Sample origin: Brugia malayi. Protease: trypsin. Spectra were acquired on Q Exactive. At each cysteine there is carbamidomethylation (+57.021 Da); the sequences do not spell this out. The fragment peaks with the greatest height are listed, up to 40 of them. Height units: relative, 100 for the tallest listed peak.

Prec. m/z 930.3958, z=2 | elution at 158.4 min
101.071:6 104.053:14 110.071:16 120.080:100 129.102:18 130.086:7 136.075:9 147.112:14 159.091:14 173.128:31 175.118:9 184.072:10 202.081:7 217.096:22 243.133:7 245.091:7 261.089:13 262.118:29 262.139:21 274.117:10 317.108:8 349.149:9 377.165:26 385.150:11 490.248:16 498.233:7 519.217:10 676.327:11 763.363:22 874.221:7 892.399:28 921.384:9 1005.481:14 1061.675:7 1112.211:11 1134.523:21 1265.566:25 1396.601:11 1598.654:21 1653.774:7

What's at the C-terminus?
Lysine (K).

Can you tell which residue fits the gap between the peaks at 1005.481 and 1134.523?
The difference is 129.042, which corresponds to glutamate (E), residue mass 129.043.

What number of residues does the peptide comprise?
It contains 15 residues.

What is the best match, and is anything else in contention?
1) FNSDMMEIESWIDDK 0.99

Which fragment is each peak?
120.080 imm. F | 262.118 b2 | 892.399 y7 | 377.165 y3 | 1265.566 y10 | 763.363 y6 | 1134.523 y9 | 1598.654 b13 | 262.139 y2 | 129.102 y1-H2O | 490.248 y4 | 104.053 imm. M | 147.112 y1 | 159.091 imm. W | 1005.481 y8 | 261.089 int(ME) | 1396.601 y11 | 676.327 y5 | 274.117 int(SW) | 184.072 int(NS-H2O) | 349.149 b3 | 921.384 prec-H2O(2+) | 317.108 int(NSD) | 202.081 int(NS) | 245.091 b2-NH3 | 130.086 y1-NH3 | 243.133 int(EI)

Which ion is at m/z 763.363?
m/z 763.363 is due to y6, that is, the last 6 residues (SWIDDK), charge 1+.

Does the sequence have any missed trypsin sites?
No.

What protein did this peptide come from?
Probable spectrin beta chain, putative (Bma-sma-1, A0A4E9FYP0), residues 2210 to 2224; the same sequence is also encoded elsewhere (other genes: 1).

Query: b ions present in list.
b2, b3 and b13.